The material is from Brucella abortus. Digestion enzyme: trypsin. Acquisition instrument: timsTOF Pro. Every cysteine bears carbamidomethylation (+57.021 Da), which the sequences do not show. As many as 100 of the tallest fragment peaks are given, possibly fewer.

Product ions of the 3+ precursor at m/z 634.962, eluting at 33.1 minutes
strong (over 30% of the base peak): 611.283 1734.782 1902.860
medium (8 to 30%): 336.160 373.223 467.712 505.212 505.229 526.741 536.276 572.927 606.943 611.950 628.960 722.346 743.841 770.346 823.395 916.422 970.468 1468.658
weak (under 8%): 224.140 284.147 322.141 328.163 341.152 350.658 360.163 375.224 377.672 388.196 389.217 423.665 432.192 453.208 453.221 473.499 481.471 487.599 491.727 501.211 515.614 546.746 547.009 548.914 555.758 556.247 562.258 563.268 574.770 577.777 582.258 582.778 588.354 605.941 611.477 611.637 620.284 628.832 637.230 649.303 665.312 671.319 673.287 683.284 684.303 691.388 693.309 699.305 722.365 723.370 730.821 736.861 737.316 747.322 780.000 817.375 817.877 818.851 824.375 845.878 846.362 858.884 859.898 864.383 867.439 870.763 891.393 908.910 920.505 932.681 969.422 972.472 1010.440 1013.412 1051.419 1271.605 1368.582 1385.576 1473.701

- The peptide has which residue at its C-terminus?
  R, that is, arginine.

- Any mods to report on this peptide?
  The answer is no.

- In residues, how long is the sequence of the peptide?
  It has 16 residues.

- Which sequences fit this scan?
  APTFTDHYFTGEYPTR [99%]

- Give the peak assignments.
  373.223	y3 +PTR
536.276	y4 +Y
722.346	y6 +GE
823.395	y7 +T
970.468	y8 +F
693.309	y11(2+) +DHY
743.841	y12(2+) +T
817.375	y13(2+) +F
1734.782	y14 +T
916.422	y15(2+) +P
611.283	y15(3+)
770.346	b7
684.303	b12(2+)
1368.582	y11-NH3
1468.658	y12-H2O
858.884	y14-H2O(2+)
582.258	b10-H2O(2+)
628.960	parent-H2O(3+)
501.211	int(FTDH)
817.877	y13(2+) M+1